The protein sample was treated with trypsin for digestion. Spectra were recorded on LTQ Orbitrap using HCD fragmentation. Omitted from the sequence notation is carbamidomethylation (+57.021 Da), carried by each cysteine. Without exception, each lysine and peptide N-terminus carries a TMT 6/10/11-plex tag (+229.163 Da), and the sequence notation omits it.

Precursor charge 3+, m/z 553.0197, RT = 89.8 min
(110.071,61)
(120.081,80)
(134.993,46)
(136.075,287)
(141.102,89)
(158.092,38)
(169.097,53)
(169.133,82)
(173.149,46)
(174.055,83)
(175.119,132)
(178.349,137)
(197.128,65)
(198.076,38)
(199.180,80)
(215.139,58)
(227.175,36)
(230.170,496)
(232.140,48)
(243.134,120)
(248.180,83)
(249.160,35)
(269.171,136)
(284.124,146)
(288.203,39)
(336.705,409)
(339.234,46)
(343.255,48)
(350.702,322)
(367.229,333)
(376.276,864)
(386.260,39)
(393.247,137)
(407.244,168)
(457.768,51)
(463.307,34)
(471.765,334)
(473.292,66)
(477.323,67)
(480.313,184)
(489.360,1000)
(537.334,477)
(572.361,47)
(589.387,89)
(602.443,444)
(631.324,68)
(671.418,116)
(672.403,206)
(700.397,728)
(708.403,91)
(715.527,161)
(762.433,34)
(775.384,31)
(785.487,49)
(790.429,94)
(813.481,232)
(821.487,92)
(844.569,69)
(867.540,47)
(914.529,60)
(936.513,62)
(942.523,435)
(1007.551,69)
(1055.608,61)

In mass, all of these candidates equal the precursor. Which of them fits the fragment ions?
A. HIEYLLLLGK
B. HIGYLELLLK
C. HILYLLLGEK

The answer is B. Matched fragment ions of the b and y series: 3 for A, 16 for B and 3 for C.

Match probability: 99%
Peaks accounted for: 110.071 [H immonium], 136.075 [Y immonium], 199.180 [int. LL-CO], 215.139 [int. LE-CO], 227.175 [int. LL], 230.170 [whole tag], 243.134 [int. LE], 269.171 [b3^2+], 339.234 [a1], 350.702 [b4^2+], 367.229 [b1], 376.276 [y1], 407.244 [b5^2+], 471.765 [b6^2+], 480.313 [b2], 489.360 [y2], 537.334 [b3], 602.443 [y3], 672.403 [a4], 700.397 [b4], 715.527 [y4], 785.487 [a5], 813.481 [b5], 844.569 [y5], 914.529 [a6], 942.523 [b6], 1055.608 [b7]